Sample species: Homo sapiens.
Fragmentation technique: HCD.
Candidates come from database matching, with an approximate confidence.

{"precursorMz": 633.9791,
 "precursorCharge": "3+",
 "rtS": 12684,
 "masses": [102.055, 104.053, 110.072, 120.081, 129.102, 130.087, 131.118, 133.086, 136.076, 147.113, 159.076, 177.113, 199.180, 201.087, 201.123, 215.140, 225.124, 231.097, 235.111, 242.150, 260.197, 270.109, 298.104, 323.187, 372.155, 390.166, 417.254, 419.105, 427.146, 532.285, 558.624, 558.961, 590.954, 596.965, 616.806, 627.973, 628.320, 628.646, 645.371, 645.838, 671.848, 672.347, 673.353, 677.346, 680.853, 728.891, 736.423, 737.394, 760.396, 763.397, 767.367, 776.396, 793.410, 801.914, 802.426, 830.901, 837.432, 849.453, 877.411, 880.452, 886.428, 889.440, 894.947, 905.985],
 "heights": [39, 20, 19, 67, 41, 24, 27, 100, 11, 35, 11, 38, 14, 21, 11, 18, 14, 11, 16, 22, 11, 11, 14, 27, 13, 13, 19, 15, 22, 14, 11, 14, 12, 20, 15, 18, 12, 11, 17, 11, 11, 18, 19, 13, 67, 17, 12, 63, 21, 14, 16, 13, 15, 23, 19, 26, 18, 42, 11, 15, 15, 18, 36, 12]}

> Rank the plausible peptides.
[-17.0265]-QDAEIARLMEDLDRNK, 0.99

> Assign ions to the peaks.
147.113 -> y1; 417.254 -> y3; 532.285 -> y4; 645.371 -> y5; 323.187 -> y5++; 760.396 -> y6; 889.440 -> y7; 680.853 -> y11++; 737.394 -> y12++; 801.914 -> y13++; 837.432 -> y14++; 558.624 -> y14+++; 894.947 -> y15++; 596.965 -> y15+++; 298.104 -> b3; 427.146 -> b4; 767.367 -> b7; 880.452 -> b8; 877.411 -> b15++; 129.102 -> y1-H2O; 130.087 -> y1-NH3; 671.848 -> y11-H2O++; 672.347 -> y11-NH3++; 793.410 -> y13-NH3++; 886.428 -> y15-NH3++; 270.109 -> a3; 627.973 -> precursor-H2O+++; 201.087 -> AE internal; 102.055 -> imm E; 104.053 -> imm M; 558.961 -> y14+++ isotope